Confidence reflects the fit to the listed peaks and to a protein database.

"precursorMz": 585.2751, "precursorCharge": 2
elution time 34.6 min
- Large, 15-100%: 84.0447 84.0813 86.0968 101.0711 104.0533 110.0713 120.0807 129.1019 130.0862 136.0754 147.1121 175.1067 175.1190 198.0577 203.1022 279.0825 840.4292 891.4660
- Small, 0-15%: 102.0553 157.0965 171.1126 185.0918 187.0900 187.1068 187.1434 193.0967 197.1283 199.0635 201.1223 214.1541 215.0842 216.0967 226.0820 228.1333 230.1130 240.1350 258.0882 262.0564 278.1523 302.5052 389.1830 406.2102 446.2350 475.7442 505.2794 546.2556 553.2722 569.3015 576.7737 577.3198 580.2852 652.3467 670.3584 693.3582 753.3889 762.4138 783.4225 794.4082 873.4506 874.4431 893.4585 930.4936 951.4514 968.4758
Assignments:
| m/z | ion |
|---|---|
| 891.4660 | y7 |
| 86.0968 | L/I immonium |
| 101.0711 | Q immonium |
| 279.0825 | b2 |
| 136.0754 | Y immonium |
| 84.0447 | Q-17 immonium |
| 175.1190 | y1 |
| 104.0533 | M immonium |
| 446.2350 | y7(2+) |
| 874.4431 | y7-17 |
| 794.4082 | y6 |
| 873.4506 | y7-18 |
| 580.2852 | y4 |
| 553.2722 | prec-64(2+) |
| 215.0842 | b2-64 |
| 693.3582 | y5 |
| 576.7737 | prec-17(2+) |
Rank 1: MM(+15.99)PTINYQR
Match confidence: likely
Other contenders: M(+15.99)MPTINYQR (unlikely)
From protein: Catalase (A0A7M7QCG1)
Taxon: Nasonia vitripennis
Measured neutral mass: 1168.536 Da
Probable co-eluting peptide: TTQSTFVQMK/2 at m/z 585.80, with y1 147.1121, b2 203.1022, y2 278.1523, y3 406.2102, y4 505.2794, y5 652.3467, y7 840.4292

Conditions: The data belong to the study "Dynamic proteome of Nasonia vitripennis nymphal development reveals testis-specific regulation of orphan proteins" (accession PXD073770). The sample was taken from Nasonia vitripennis. Digest: trypsin. MS instrument: Q Exactive HF.